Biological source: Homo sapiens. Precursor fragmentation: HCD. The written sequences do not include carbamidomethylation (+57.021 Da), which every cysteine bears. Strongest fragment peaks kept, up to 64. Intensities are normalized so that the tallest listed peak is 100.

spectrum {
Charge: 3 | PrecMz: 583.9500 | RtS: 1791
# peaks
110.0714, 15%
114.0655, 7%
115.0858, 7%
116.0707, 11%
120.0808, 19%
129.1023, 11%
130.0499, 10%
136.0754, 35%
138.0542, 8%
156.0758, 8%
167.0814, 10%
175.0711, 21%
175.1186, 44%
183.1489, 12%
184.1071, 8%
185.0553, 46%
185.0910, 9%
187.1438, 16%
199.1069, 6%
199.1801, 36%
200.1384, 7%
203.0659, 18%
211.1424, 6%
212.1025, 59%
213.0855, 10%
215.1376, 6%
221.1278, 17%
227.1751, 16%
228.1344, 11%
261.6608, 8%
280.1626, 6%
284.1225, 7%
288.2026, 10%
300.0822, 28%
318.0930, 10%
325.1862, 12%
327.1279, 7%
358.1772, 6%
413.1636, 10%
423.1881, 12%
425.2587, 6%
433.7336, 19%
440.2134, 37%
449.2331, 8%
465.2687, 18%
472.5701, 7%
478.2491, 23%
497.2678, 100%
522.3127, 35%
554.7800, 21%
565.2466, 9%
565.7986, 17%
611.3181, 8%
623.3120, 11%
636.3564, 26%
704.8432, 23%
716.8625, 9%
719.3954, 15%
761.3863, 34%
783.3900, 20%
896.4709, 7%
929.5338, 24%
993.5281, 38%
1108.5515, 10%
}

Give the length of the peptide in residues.
Peptide length = 15 residues.

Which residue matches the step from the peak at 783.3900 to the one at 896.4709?
For a gap of 113.0809, the match is leucine or isoleucine (L/I), with residue mass 113.0841.

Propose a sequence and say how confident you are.
DSDPNLDPLM(+15.99)NPHIR
Match probability: 0.90
Close rivals: none

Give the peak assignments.
- 497.2678: y8++
- 212.1025: PN internal
- 185.0553: b2-H2O
- 175.1186: y1
- 993.5281: y8
- 440.2134: DPNL internal
- 522.3127: y4
- 300.0822: b3-H2O
- 636.3564: y5
- 929.5338: y8-CH4SO
- 478.2491: y12+++
- 175.0711: a2
- 554.7800: y9++
- 783.3900: y6
- 203.0659: b2
- 465.2687: y8-CH4SO++
- 110.0714: immonium H
- 719.3954: y6-CH4SO
- 183.1489: PL-CO internal
- 325.1862: PNL internal
- 228.1344: NL internal
- 213.0855: DP internal
- 288.2026: y2
- 1108.5515: y9
- 318.0930: b3
- 185.0910: DP-CO internal
- 716.8625: y12++
- 261.6608: y4++
- 184.1071: PN-CO internal
- 611.3181: y10++
- 327.1279: DPN internal
- 200.1384: NL-CO internal
- 896.4709: y7
- 358.1772: PLM(+15.99) internal
- 211.1424: PL internal
- 425.2587: y3